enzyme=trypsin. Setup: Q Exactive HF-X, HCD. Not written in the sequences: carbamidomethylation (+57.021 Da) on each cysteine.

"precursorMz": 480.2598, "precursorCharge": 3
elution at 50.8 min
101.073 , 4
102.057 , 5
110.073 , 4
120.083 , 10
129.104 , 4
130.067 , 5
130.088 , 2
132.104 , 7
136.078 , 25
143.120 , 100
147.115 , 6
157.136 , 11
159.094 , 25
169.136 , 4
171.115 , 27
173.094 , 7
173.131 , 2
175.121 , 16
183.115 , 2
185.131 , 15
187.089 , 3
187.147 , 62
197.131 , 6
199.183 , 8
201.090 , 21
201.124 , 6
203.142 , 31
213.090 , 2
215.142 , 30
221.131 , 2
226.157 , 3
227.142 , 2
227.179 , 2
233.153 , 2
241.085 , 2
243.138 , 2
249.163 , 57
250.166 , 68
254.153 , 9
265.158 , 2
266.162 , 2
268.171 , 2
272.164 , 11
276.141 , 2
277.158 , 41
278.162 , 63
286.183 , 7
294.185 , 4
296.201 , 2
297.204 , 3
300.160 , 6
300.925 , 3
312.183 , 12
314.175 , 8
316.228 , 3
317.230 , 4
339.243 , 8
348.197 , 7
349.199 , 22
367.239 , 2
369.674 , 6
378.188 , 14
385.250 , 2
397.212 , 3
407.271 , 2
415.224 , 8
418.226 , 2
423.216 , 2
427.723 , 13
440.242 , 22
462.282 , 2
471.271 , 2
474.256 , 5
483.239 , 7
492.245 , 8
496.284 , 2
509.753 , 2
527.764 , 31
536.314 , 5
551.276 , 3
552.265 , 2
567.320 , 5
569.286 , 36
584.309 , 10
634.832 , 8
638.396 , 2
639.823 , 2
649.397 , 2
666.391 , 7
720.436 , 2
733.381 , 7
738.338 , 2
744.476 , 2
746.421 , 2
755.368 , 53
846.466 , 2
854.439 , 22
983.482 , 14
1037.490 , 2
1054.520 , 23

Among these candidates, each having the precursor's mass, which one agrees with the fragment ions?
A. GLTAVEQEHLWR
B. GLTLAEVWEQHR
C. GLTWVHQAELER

Chosen: B (GLTLAEVWEQHR). Matches among the b and y ions: 6 for A, 17 for B and 5 for C.

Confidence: 99%
Marked peaks: 101.07: immonium Q, 102.06: immonium E, 110.07: immonium H, 143.12: a2, 157.14: internal-LA-CO, 159.09: immonium W, 171.12: b2, 173.09: internal-AE-CO, 175.12: y1, 185.13: internal-LA, 187.15: internal-LT-CO, 197.13: internal-LT-H2O, 201.09: internal-AE, 215.14: internal-LT, 254.15: b3-H2O, 272.16: b3, 276.14: y4-H2O 2+, 300.16: internal-AEV, 312.18: y2, 314.18: internal-LAE, 367.24: b4-H2O, 369.67: y5-NH3 2+, 378.19: y5 2+, 385.25: b4, 415.22: internal-TLAE, 423.22: y3-NH3, 427.72: y6 2+, 440.24: y3, 474.26: parent-H2O 3+, 483.24: y7-H2O 2+, 492.25: y7 2+, 527.76: y8 2+, 551.28: y4-H2O, 552.27: y4-NH3, 567.32: b6-H2O, 569.29: y4, 584.31: y9 2+, 634.83: y10 2+, 666.39: b7-H2O, 738.34: y5-NH3, 755.37: y5, 854.44: y6, 983.48: y7, 1037.49: y8-NH3, 1054.52: y8